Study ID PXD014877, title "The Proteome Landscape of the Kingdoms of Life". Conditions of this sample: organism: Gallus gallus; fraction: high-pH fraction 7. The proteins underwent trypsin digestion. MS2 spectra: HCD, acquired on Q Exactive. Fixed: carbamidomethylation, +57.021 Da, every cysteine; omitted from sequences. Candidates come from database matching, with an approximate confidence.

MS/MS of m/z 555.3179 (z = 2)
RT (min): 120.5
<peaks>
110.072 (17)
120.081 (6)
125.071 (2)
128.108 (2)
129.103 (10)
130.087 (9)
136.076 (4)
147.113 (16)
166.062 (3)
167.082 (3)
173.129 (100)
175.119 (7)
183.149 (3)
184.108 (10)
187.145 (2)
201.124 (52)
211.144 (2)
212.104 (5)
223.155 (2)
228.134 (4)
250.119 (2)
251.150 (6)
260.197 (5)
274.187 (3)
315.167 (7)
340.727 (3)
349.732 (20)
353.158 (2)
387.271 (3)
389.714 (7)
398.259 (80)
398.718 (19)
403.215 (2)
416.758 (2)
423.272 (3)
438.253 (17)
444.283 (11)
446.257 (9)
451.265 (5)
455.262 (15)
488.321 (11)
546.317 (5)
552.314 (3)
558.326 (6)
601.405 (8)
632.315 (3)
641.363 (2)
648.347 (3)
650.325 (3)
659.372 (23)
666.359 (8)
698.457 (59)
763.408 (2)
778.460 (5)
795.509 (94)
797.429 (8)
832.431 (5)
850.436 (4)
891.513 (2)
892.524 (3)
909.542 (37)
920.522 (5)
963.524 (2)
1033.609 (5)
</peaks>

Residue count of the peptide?
10 residues in total.

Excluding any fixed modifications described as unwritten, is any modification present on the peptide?
None.

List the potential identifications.
SIIHTNPSLK
Match confidence: 0.99
Not ruled out: none found

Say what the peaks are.
- 147.113: y1+
- 260.197: y2+
- 444.283: y4+
- 558.326: y5+
- 659.372: y6+
- 398.718: y7++
- 455.262: y8++
- 201.124: b2+
- 451.265: b4+
- 552.314: b5+
- 666.359: b6+
- 763.408: b7+
- 850.436: b8+
- 963.524: b9+
- 129.103: y1-H2O+
- 130.087: y1-NH3+
- 641.363: y6-H2O+
- 389.714: y7-H2O++
- 891.513: y8-H2O+
- 446.257: y8-H2O++
- 648.347: b6-H2O+
- 832.431: b8-H2O+
- 173.129: a2+
- 423.272: a4+
- 546.317: parent-H2O++
- 184.108: internal NP-CO
- 212.104: internal NP
- 223.155: internal IH-CO
- 251.150: internal IH
- 353.158: internal HTN
- 110.072: imm. H

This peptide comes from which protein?
Ribonuclease inhibitor (RNH1, A0A8V1A8L5, Gallus gallus), residues 180 to 189; the same sequence is also encoded elsewhere (other genes: 1).

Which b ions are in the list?
b2, b4, b5, b6, b7, b8 and b9.